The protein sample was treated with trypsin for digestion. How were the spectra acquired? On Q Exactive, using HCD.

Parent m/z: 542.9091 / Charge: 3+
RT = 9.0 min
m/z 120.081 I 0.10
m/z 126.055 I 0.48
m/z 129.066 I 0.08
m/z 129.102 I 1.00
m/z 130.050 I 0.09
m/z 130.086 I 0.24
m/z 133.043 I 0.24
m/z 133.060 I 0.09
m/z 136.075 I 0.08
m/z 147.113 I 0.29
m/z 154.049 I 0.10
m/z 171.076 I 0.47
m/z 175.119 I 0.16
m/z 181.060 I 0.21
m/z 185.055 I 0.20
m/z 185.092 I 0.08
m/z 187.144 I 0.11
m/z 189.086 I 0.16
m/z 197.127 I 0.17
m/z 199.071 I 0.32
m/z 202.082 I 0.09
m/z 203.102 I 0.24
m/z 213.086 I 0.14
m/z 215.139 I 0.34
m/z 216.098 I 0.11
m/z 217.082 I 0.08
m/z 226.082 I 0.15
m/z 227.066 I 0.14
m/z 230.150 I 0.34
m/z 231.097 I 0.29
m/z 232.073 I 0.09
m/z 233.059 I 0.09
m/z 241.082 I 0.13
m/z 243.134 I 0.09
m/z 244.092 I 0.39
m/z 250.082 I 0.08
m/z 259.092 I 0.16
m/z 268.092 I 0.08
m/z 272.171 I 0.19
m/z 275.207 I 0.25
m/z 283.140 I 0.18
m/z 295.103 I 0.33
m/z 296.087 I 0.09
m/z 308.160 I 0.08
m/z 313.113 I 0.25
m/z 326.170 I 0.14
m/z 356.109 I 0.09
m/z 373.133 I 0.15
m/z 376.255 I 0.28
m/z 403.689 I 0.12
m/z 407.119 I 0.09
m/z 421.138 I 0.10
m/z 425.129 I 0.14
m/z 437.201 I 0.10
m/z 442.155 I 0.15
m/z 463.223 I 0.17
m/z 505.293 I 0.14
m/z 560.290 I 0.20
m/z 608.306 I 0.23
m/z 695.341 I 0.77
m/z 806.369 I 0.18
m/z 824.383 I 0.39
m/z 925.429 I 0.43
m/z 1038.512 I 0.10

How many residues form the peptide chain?
14 residues.

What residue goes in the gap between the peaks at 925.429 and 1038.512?
The separation is 113.083, consistent with leucine or isoleucine (L/I) at residue mass 113.084.

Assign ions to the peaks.
y1-H2O at 129.102, y6 at 695.341, y8 at 925.429, y7 at 824.383, b2-H2O at 199.071, y1 at 147.113, y3 at 376.255, y2 at 275.207, b3-H2O at 313.113, y1-NH3 at 130.086, y5 at 608.306, y7-H2O at 806.369, y8++ at 463.223, a2 at 189.086, int(NEE) at 373.133, b4-H2O at 442.155, y4 at 505.293, y7-H2O++ at 403.689, y9 at 1038.512, int(TESC) at 421.138, b2 at 217.082

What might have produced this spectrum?
#1 ESNEELTESCETKK (confidence 99%)

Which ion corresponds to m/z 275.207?
m/z 275.207 is identified as y2, representing the last 2 residues (KK), charge 1+.

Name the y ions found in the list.
y1, y2, y3, y4, y5, y6, y7, y8 and y9.

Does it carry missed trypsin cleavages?
1, on the C-terminal side of K13.

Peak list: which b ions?
b2.